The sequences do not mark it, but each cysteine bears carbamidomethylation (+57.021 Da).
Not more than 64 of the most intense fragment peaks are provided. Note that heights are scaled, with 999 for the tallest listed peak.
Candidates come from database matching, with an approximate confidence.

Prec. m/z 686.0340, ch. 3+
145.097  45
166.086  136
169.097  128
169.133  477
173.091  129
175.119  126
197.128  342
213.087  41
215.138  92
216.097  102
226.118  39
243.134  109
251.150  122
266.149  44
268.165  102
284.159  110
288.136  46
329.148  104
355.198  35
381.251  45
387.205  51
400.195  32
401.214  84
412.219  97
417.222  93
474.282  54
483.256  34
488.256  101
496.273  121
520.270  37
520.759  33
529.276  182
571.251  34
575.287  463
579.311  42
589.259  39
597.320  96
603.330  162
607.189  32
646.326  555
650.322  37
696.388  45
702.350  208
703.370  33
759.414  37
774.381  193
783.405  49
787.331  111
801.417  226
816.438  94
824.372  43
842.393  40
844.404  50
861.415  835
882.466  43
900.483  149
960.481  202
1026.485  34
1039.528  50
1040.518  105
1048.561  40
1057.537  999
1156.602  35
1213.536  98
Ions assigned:
175.119,y1
417.222,y3
488.256,y4
575.287,y5
646.326,y6
774.381,y7
861.415,y8
960.481,y9
1057.537,y10
529.276,y10 2+
1156.602,y11
173.091,b2
589.259,b5
702.350,b6
801.417,b7
900.483,b8
400.195,y3-NH3
1039.528,y10-H2O
1040.518,y10-NH3
520.270,y10-H2O 2+
520.759,y10-NH3 2+
268.165,b3-H2O
571.251,b5-H2O
783.405,b7-H2O
882.466,b8-H2O
145.097,a2
169.133,internal VP-CO
197.128,internal VP
216.097,internal SQ
266.149,internal PVS-H2O
284.159,internal PVS
412.219,internal PVSQ
483.256,internal PVSQA
Candidates, best first:
  TAIE[+14.0157]CLVVVPVSQASANQR (confidence 90%)
Modifications: methylation on E4
Formula: C87H150N26O29S
Calculated mass: 2055.0783 Da
Mass error: +0.9 ppm
Source protein: Probable ATP-dependent RNA helicase DHX35 (Dhx35, A2ACQ1)
Residues: 372-390
Species: Mus musculus
Neutral mass: 2055.080 Da

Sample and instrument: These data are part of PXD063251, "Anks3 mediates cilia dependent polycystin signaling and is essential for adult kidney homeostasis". Species of origin: Mus musculus. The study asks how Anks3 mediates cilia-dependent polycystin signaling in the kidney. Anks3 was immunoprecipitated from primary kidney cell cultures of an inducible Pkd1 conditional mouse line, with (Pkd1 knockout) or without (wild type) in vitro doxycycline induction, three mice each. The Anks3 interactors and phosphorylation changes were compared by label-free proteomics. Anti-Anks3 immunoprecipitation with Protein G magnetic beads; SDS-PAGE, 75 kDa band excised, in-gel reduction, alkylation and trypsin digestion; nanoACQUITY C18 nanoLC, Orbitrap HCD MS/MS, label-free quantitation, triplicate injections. Experimental condition: strain: Pkd1 flox/flox; Pax8rtTA; TetOCre; material: primary kidney cell culture; extract: anti-Anks3 immunoprecipitate, 75 kDa gel band. Digest: trypsin. The mass spectrometer was Q Exactive Plus.